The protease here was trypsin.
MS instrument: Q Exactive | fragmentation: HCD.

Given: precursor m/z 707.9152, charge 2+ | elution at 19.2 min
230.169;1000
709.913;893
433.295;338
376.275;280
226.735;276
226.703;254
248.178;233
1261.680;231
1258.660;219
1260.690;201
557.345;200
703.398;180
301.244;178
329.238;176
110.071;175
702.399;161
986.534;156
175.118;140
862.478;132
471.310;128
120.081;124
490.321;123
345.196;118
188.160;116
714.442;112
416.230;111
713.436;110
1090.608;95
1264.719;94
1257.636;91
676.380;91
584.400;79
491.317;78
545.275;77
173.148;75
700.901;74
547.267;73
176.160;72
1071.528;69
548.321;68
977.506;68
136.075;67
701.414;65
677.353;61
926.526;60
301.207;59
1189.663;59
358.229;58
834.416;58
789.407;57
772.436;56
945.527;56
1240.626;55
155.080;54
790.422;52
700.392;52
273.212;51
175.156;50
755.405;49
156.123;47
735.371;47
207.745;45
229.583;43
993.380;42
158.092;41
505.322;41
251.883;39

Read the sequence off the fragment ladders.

Precursor: m/z 707.9152; charge: 2+; neutral mass: 1413.816 Da.

The y ladder begins at 19.018 (water plus a proton) and is read from the C-terminus:
y1 376.275: +357.257 = K(+229.16)
y2 433.295: +57.020 = G
y3 490.321: +57.026 = G
y5 702.399: +212.078 = a gap (could be D + P, in either order)
From: last y ion; to: whole peptide (MH+); difference: 712.42 = a gap, left open

b ladder as read from the N-terminus, with a proton (1.007) as the base:
b1 301.207: +300.200 = A with the terminal +229.16
b2 358.229: +57.022 = G
b3 471.310: +113.081 = L/I
b4 584.400: +113.090 = L/I
b5 713.436: +129.036 = E

Combined: (tmt)-AGLLE<gap 212.078>GGK(tmt). These steps give only the mass of each gap. I and L are not distinguished.

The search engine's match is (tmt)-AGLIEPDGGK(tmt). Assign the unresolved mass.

- PD: calculated 212.080, observed 212.078
Total: 1413.823 Da calculated, 1413.816 Da from the precursor.

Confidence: near certain
Fragment ions: 230.169 tag ion, 433.295 y2, 376.275 y1, 702.399 y5, 471.310 b3, 490.321 y3, 416.230 y6²⁺, 713.436 b5, 584.400 b4, 491.317 y3+i, 926.526 y7-H2O, 301.207 b1, 358.229 b2, 273.212 a1